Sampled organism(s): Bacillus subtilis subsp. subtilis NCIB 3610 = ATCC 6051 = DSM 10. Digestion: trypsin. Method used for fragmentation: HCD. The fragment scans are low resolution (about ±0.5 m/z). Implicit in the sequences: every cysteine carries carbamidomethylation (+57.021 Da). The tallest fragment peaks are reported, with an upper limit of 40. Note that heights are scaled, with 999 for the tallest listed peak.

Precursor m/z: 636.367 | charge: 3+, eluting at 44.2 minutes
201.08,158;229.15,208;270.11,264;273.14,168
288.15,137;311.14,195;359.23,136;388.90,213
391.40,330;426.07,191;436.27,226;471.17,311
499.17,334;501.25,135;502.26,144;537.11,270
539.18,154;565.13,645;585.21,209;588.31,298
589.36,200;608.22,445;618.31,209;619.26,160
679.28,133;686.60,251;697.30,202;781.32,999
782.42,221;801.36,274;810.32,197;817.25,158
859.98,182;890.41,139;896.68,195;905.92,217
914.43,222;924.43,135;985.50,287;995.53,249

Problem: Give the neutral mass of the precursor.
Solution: 1906.079 Da, from (m/z − 1.00728) × 3.

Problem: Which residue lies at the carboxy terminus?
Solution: That is lysine (K).

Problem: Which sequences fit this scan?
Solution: {"KGTLVPTINAMPVNPNIK": 0.99}

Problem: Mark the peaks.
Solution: b3-NH3 (270.11); y7²⁺ (391.40); y4 (471.17); b5 (499.17); y5 (585.21); b7-H2O (679.28); b7 (697.30); y7 (781.32); b8 (810.32); y17²⁺ (890.41); b9 (924.43); b10 (995.53)

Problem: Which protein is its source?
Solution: Polyketide synthase PksR (pksR, O31784), residues 893 to 910.

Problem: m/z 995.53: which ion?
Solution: The peak at m/z 995.53 is the ion b10, which here means the first 10 residues (KGTLVPTINA), charge 1+.

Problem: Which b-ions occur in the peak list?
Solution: b5, b7, b8, b9 and b10.